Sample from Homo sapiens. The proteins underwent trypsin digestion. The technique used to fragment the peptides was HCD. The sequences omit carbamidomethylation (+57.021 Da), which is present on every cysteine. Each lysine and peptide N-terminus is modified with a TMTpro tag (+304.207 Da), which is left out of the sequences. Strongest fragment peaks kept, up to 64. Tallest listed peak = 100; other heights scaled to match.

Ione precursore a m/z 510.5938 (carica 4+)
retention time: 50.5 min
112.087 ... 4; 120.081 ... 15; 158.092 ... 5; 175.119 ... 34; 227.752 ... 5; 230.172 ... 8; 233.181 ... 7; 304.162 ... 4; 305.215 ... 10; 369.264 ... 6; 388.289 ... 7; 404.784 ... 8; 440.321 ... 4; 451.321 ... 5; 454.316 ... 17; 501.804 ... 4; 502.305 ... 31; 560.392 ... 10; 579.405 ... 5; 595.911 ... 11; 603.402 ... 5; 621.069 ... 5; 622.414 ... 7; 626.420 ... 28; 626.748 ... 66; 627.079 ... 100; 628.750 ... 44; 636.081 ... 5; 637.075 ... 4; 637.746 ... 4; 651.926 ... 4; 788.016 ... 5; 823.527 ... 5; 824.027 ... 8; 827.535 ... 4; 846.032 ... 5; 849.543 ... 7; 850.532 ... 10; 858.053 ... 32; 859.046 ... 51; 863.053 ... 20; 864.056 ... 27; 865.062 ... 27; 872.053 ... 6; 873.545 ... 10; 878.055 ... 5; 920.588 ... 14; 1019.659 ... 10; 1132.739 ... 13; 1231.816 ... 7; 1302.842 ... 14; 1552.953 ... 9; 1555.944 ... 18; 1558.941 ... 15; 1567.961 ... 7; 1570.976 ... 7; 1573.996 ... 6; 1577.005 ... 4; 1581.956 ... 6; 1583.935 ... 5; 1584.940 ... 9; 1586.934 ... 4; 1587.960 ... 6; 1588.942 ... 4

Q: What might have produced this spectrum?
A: KAVLVALKER (prob. 99%)

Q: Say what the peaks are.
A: 175.119 [y1] | 304.162 [y2] | 849.543 [y4] | 920.588 [y5] | 1019.659 [y6] | 1132.739 [y7] | 1231.816 [y8] | 1302.842 [y9] | 651.926 [y9(2+)] | 369.264 [b1(2+)] | 404.784 [b2(2+)] | 454.316 [b3(2+)] | 560.392 [b5(2+)] | 595.911 [b6(2+)] | 579.405 [b8(3+)] | 622.414 [b9(3+)] | 158.092 [y1-NH3] | 112.087 [imm(R-NH3)] | 305.215 [cleaved tag]

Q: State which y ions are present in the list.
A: y1, y2, y4, y5, y6, y7, y8 and y9.

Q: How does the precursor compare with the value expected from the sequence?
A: The calculated m/z is 510.5935, so the error is +0.6 ppm.